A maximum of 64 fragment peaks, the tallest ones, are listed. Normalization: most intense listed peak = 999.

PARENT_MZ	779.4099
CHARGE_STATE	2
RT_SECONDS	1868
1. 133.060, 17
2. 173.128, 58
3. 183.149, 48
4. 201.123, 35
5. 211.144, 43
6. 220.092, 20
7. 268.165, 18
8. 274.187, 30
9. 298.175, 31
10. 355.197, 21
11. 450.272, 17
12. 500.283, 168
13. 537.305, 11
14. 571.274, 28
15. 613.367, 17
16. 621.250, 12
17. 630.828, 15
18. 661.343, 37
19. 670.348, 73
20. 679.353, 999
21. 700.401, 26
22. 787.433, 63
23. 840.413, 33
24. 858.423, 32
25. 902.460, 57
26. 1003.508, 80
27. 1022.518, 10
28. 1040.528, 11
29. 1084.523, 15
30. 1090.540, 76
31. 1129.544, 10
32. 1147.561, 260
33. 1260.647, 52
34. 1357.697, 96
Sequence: SLPLGSTDSSIPQ(deam)VR
Reliability: very strong
PTMs: deamidation on Q13
Molecular formula: C66H112N18O25
Monoisotopic mass: 1556.8046 Da
Error: +0.4 ppm
Matched intensity: 96%
Cleavages seen: 11 of 14
Protein: Sortase family protein (FEAC_29100, A0A0D8FPY8)
Species: Ferrimicrobium acidiphilum
Precursor neutral mass: 1556.805 Da
Order not shown by the fragments: S1-L2, P12-Q13, V14-R15
Peak labels: 679.353: y13^2+; 1147.561: y11; 500.283: y4; 1357.697: y13; 1003.508: y9; 1090.540: y10; 670.348: y13-18^2+; 787.433: y7; 173.128: a2; 902.460: y8; 1260.647: y12; 183.149: int. LP-28; 211.144: int. LP; 201.123: b2; 840.413: b9-18; 858.423: b9; 298.175: b3; 274.187: y2; 571.274: int. PLGSTD; 700.401: y6; 355.197: int. PLGS; 268.165: int. PLG; 450.272: b5-18; 613.367: y5; 630.828: y12^2+; 1040.528: b11-18; 537.305: b6-18; 1129.544: y11-18

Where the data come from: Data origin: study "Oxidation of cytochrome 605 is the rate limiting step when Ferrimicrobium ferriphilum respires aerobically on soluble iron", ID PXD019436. The origin of the sample is Ferrimicrobium acidiphilum DSM 19497. Recorded for this sample: strain: DSM 19497; material: cells. The sample was digested using trypsin. Instrument: Orbitrap Fusion, HCD.